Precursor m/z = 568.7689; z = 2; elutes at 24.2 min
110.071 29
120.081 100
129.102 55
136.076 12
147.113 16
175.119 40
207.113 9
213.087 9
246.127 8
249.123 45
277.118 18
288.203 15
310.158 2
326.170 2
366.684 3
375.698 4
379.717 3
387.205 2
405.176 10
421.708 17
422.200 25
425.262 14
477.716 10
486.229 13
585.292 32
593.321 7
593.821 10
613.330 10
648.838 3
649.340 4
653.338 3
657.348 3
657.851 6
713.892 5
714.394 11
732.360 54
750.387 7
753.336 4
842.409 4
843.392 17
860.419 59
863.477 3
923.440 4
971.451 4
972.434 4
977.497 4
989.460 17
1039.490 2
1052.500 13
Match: FEQFC[Carbamidomethyl]HLR
Conf.: high, 99%
Next best: -
Mods: carbamidomethylation on C5 | Formula: C51H73N15O13S | Calculated monoisotopic mass: 1135.5233 Da | Error: -0.0 ppm | Bond coverage: 7 of 7 | From protein: Insulin receptor substrate 4 (IRS4, O14654) | Residues: 377-384 | Protein's organism: Homo sapiens | Residues whose order the peaks leave open: none
Matched peaks: 120.081: Imm-F, 860.419: y6, 732.360: y5, 249.123: a2, 175.119: y1, 585.292: y4, 110.071: Imm-H, 422.200: y6-NH3 2+, 277.118: b2, 989.460: y7, 843.392: y6-NH3, 288.203: y2, 425.262: y3, 486.229: y7-H2O 2+, 405.176: b3, 972.434: y7-NH3, 971.451: y7-H2O, 366.684: y5 2+

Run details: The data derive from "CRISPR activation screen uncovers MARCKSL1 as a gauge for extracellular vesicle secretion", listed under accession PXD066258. The sample derives from Homo sapiens. Proteins were subjected to digestion with trypsin. Fragmentation mode: HCD.